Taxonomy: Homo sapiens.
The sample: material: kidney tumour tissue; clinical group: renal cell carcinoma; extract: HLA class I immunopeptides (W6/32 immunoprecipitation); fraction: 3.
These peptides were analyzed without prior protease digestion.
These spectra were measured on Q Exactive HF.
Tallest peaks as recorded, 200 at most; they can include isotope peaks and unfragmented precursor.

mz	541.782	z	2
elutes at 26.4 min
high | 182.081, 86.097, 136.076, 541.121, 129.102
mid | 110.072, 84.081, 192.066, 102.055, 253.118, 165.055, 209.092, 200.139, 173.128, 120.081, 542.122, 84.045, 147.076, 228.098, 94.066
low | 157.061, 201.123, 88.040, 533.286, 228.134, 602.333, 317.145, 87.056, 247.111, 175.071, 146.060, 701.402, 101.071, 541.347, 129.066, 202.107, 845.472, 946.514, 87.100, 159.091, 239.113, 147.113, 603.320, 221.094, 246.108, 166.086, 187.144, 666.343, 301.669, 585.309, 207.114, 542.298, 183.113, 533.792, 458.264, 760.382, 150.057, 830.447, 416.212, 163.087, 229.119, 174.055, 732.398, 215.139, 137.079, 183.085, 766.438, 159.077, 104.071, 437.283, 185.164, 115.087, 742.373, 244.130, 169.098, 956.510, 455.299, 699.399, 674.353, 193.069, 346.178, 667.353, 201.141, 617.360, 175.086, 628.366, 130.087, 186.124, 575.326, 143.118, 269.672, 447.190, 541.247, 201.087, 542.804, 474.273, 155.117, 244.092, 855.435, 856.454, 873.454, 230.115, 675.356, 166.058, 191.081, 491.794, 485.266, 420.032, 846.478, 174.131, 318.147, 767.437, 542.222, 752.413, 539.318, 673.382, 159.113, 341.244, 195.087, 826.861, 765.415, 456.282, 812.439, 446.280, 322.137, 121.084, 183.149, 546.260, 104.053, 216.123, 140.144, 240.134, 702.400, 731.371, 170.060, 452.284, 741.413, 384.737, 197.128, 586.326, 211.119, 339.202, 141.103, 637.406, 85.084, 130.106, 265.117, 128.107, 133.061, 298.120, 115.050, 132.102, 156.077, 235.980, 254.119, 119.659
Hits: {"NLKVM(ox)VEAY": 0.99}
Chemical formula: C48H79N11O15S
Calculated monoisotopic mass: 1081.5478 Da
Explained intensity: 38%
Cleavages seen: 6 of 8
Protein match: Macrophage colony-stimulating factor 1 receptor (CSF1R, P07333)
Position in protein: 320-328
Species: Homo sapiens
Ions assigned:
  84.045 immonium E-H2O
  84.081 immonium K-NH3
  85.084 immonium K-NH3 isotope
  86.097 immonium L/I
  87.056 a1
  87.100 immonium L/I isotope
  102.055 immonium E
  104.053 immonium M
  136.076 immonium Y
  137.079 immonium Y isotope
  182.081 y1
  183.085 y1 isotope
  200.139 a2
  201.141 a2 isotope
  228.134 b2
  253.118 y2
  254.119 y2 isotope
  301.669 b5 2+
  339.202 b3-NH3
  346.178 internal VM(ox)V
  437.283 b4-H2O
  447.190 internal M(ox)VEA
  455.299 b4
  474.273 internal KVM(ox)V
  585.309 b5-NH3
  602.333 b5
  637.406 b6-CH4SO
  701.402 b6
  702.400 b6 isotope
  766.438 b7-CH4SO
  767.437 b7-CH4SO isotope
  812.439 b7-H2O
  830.447 b7
  855.435 y7